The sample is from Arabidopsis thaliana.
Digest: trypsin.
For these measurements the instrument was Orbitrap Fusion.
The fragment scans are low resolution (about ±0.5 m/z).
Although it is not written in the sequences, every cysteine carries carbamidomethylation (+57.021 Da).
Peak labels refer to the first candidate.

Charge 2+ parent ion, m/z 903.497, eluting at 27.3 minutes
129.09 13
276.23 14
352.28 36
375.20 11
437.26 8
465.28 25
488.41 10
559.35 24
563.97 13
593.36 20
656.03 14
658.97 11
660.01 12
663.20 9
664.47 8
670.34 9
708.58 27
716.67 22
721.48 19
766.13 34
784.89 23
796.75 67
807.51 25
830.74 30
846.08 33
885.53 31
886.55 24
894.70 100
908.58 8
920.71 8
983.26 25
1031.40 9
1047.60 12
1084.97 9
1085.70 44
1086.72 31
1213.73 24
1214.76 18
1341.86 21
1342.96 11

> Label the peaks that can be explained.
- p-H2O(2+), 894.70
- y(13)(2+), 796.75
- y(9), 1085.70
- b(3), 352.28
- b(13)(2+), 766.13
- y(9) M+1, 1086.72
- b(14)(2+), 830.74
- b(4), 465.28
- y(5), 559.35
- y(10), 1213.73
- b(12)(2+), 716.67
- y(11), 1341.86
- b(5), 593.36
- b(6), 721.48
- y(10) M+1, 1214.76
- y(2), 276.23
- y(1)-H2O, 129.09
- b(11)(2+), 660.01
- y(11) M+1, 1342.96
- y(3), 375.20
- y(4), 488.41
- a(4), 437.26

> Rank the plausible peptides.
VDHLKKPENWALVEK
Confidence: 99%
Lower-ranked matches: none found